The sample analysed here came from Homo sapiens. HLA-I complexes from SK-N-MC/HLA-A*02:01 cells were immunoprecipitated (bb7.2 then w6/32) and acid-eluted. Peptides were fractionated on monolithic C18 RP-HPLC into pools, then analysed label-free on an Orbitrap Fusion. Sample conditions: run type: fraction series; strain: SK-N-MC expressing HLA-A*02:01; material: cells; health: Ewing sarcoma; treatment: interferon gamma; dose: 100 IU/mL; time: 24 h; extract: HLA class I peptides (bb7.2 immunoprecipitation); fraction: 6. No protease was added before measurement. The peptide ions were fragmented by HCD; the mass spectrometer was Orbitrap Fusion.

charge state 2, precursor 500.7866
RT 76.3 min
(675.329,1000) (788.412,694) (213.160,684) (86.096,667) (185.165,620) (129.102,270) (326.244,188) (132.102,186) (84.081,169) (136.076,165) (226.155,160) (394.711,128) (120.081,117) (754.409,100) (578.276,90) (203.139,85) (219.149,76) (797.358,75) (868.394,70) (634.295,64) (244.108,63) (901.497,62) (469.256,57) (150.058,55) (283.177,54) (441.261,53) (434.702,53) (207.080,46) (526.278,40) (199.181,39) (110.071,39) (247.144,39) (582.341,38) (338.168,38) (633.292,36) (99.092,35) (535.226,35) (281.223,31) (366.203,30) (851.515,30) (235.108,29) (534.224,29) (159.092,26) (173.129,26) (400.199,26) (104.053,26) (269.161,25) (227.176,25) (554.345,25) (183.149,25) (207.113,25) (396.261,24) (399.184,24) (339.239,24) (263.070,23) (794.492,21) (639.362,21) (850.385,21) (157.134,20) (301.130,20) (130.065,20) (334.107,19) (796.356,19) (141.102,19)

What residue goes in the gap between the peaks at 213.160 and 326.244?
That is a gap of 113.084, so it matches leucine or isoleucine (L/I) (residue mass 113.084).

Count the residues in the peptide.
Its length is 9 residues.

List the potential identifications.
VLLPKGWGM
Match confidence: 99%

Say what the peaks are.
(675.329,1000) [y6] (788.412,694) [y7] (213.160,684) [b2] (86.096,667) [imm. L/I] (185.165,620) [a2] (129.102,270) [?] (326.244,188) [b3] (132.102,186) [?] (84.081,169) [imm. K-17] (136.076,165) [?] (226.155,160) [internal PK] (394.711,128) [y7^2] (120.081,117) [?] (754.409,100) [?] (578.276,90) [y5] (203.139,85) [?] (219.149,76) [?] (797.358,75) [?] (868.394,70) [?] (634.295,64) [?] (244.108,63) [internal GW] (901.497,62) [y8] (469.256,57) [internal PKGW] (150.058,55) [y1] (283.177,54) [internal PKG] (441.261,53) [?] (434.702,53) [?] (207.080,46) [y2] (526.278,40) [internal PKGWG] (199.181,39) [internal LL-28] (110.071,39) [?] (247.144,39) [?] (582.341,38) [?] (338.168,38) [y6^2] (633.292,36) [?] (99.092,35) [?] (535.226,35) [?] (281.223,31) [?] (366.203,30) [?] (851.515,30) [b8] (235.108,29) [?] (534.224,29) [?] (159.092,26) [imm. W] (173.129,26) [?] (400.199,26) [?] (104.053,26) [imm. M] (269.161,25) [?] (227.176,25) [internal LL] (554.345,25) [?] (183.149,25) [?] (207.113,25) [?] (396.261,24) [internal LPKG] (399.184,24) [?] (339.239,24) [internal LPK] (263.070,23) [?] (794.492,21) [b7] (639.362,21) [?] (850.385,21) [?] (157.134,20) [?] (301.130,20) [internal GWG] (130.065,20) [?] (334.107,19) [?] (796.356,19) [?] (141.102,19) [?]
Probable co-eluting peptide: TAM[Oxidation]DVVYAL, 2+, precursor 499.75. Ions: y1 at 132.102; y2 at 203.139; y3 at 366.203; b5 at 534.224; b6 at 633.292; b7 at 796.356